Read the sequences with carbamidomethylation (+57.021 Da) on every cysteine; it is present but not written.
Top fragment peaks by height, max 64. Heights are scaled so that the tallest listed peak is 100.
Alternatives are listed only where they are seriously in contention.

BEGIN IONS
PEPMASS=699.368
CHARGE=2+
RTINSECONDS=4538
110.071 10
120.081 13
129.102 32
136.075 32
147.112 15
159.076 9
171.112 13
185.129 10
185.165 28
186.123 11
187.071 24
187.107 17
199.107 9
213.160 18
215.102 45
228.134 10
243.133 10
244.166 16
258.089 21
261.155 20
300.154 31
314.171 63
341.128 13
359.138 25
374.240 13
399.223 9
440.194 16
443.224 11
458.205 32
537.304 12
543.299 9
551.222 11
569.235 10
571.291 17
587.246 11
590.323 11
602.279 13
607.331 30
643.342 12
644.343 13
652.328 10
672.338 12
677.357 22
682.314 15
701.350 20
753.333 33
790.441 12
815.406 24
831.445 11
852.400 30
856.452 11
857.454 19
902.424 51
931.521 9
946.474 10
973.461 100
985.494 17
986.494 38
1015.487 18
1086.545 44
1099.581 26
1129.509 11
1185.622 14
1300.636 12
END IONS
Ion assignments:
y1+ +K 147.11
y2+ +N 261.16
y3+ +I 374.24
y4+ +Y 537.30
y5+ +D 652.33
b2+ +VA 171.11
b3+ +E 300.15
y1-H2O+ 129.10
F immonium 120.08
Y immonium 136.08
Interpretation: VAESIFVDYINK
Confidence in the match: probable
Mods: none; Chemical formula: C65H100N14O20; Matched intensity: 15%; Cleavages seen: 7 of 11; From protein: FAD-dependent oxidoreductase (DW042_00040, A0A415I1E4); Order not fixed by the main ion series: V1-A2, S4-V7

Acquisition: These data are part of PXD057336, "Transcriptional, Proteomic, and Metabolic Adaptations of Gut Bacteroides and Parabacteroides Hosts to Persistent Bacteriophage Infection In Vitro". enzyme=trypsin. These are HCD spectra acquired on Orbitrap Exploris 480.